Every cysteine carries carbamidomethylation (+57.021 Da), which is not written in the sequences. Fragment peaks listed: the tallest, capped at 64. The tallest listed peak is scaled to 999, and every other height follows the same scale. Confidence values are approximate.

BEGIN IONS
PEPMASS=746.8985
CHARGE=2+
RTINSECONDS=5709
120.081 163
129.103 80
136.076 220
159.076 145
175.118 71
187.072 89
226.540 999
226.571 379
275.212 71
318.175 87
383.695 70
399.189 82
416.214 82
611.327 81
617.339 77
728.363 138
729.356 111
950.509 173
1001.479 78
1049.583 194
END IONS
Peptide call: TGEGVVELFTEIAK
Est. probability: 0.60
Close rivals: something else (0.40)
Observed mass: 1491.782 Da
Assigned peaks: y9 = 1049.58, y8 = 950.51, immonium F = 120.08, b2 = 159.08, y1-H2O = 129.10

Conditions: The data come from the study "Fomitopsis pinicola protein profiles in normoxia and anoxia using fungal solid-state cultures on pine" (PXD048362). The sample originates from Fomitopsis pinicola. Digestion was done with trypsin. Spectrometer: Orbitrap Exploris 480.